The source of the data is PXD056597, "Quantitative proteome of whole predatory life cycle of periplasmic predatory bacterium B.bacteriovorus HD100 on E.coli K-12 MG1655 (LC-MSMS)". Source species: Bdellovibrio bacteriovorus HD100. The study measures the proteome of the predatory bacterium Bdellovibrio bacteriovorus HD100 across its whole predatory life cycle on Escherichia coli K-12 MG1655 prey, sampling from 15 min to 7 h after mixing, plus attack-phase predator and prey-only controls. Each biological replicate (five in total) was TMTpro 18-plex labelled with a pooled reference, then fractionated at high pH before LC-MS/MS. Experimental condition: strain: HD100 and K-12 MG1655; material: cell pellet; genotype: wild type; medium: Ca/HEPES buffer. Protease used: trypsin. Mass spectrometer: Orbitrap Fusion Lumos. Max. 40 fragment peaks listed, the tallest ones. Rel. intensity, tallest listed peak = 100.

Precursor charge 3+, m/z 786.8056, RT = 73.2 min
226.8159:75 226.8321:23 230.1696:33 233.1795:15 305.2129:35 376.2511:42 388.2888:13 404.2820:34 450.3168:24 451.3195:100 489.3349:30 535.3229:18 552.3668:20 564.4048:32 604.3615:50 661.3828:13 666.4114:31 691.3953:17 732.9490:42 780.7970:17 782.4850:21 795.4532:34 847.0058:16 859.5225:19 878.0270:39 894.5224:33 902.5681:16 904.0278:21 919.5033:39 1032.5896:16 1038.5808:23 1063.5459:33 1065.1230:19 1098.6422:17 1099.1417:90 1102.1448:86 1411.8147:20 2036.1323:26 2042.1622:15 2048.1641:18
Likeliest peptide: (tmtpro)-ALDSVELK(tmtpro)VENTK(tmtpro) [99%]
Molecular formula: C86[13C]21H183N19[15N]6O32
Calculated monoisotopic mass: 2357.3988 Da
Precursor error: -1.6 ppm
Explained intensity: 48%
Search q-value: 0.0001
Organism: Bdellovibrio bacteriovorus
Fragment matches:
226.8159 75 none
226.8321 23 none
230.1696 33 none
233.1795 15 none
305.2129 35 tag ion
376.2511 42 b1
388.2888 13 none
404.2820 34 none
450.3168 24 none
451.3195 100 y1
489.3349 30 b2
535.3229 18 none
552.3668 20 y2
564.4048 32 none
604.3615 50 b3
661.3828 13 none
666.4114 31 y3
691.3953 17 b4
732.9490 42 b8^2+
780.7970 17 precursor-18^3+
782.4850 21 b9^2+
795.4532 34 y4
847.0058 16 b10^2+
859.5225 19 none
878.0270 39 y10^2+
894.5224 33 y5
902.5681 16 none
904.0278 21 b11^2+
919.5033 39 b6
1032.5896 16 b7
1038.5808 23 none
1063.5459 33 none
1065.1230 19 none
1098.6422 17 none
1099.1417 90 none
1102.1448 86 none
1411.8147 20 none
2036.1323 26 none
2042.1622 15 none
2048.1641 18 none